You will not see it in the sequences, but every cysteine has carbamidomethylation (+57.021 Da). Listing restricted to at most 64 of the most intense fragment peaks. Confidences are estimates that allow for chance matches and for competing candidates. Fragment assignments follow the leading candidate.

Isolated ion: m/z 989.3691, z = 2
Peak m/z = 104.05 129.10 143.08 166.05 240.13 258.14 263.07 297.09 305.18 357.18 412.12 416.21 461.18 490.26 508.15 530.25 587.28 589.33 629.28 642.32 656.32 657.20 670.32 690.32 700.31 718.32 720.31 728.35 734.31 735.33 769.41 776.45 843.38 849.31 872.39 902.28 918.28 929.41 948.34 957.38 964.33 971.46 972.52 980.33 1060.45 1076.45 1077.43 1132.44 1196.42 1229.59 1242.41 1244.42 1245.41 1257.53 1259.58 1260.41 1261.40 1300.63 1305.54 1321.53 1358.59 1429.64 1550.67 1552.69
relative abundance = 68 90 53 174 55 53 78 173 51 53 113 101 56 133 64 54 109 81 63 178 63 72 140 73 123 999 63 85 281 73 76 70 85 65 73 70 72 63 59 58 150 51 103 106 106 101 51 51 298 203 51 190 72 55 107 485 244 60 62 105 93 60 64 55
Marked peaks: {"imm(M)": 104.05, "y1": 166.05, "b2-H2O": 240.13, "b2": 258.14, "y2": 297.09, "y3": 412.12, "b4": 416.21, "b6": 530.25, "b7": 587.28, "y6": 657.20, "a8": 690.32, "b8-H2O": 700.31, "b8": 718.32, "b10": 872.39, "y9": 918.28, "b11": 929.41, "b12": 1060.45, "y13-CH4SO": 1196.42, "y13-H2O": 1242.41, "b15-CH4SO": 1257.53, "y13": 1260.41, "b15": 1321.53}
Best candidate: KESAGGGMPGGMGGM(ox)GGMDMM(ox) (0.45) or KESAGGGMPGGM(ox)GGMGGMDMM(ox) (0.40)
Positional isomers that this scan does not fully resolve.

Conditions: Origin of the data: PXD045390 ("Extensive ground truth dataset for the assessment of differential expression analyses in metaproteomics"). The enzyme used for digestion was trypsin. Fragmentation: HCD; instrument: Orbitrap Exploris 480.